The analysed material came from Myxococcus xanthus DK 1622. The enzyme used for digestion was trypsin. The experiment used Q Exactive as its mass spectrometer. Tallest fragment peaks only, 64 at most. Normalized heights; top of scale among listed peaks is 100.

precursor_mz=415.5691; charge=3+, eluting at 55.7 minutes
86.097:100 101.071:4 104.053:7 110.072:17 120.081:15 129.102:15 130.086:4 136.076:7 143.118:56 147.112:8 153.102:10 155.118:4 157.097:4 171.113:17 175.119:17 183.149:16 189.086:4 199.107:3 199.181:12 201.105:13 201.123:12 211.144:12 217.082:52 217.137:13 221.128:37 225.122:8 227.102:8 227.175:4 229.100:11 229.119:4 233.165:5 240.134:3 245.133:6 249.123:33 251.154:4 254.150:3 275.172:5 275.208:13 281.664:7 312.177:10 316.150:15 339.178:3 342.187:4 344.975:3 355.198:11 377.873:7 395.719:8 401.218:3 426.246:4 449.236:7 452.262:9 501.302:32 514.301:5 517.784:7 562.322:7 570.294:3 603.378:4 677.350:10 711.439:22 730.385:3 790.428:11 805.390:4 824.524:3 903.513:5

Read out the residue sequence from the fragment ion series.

Neutral precursor mass: 1243.685 Da, from m/z 415.5691 at charge 3+.

Start at 19.018 (water plus a proton) and follow the y series from the C-terminus:
y1 175.119: +156.101 = R
y2 312.177: +137.058 = H
y3 449.236: +137.059 = H
y4 562.322: +113.086 = L/I
y5 677.350: +115.028 = D
y6 790.428: +113.078 = L/I
y7 903.513: +113.085 = L/I
From the end of the y ladder to the whole peptide (MH+): 341.18 = unidentified residues

b series | from N-terminus | start H+ (1.007):
b2 211.144: +210.137 = a gap that could be L/I + P
b3 342.187: +131.043 = M

What the steps support is <210.137>MLLDLHHR; they leave the rest open. Leu and Ile weigh the same, so both are written L.

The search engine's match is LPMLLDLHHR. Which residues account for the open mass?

210.137 = LP (calculated 210.137)
Whole peptide: calculated 1243.686 Da, measured 1243.685.

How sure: 99%
Matched peaks: 175.119 (y1); 312.177 (y2); 449.236 (y3); 225.122 (y3++); 562.322 (y4); 281.664 (y4++); 677.350 (y5); 339.178 (y5++); 790.428 (y6); 395.719 (y6++); 903.513 (y7); 452.262 (y7++); 517.784 (y8++); 377.873 (y9+++); 211.144 (b2); 342.187 (b3); 183.149 (a2); 570.294 (int. PMLLD); 86.097 (imm L/I); 104.053 (imm M); 110.072 (imm H)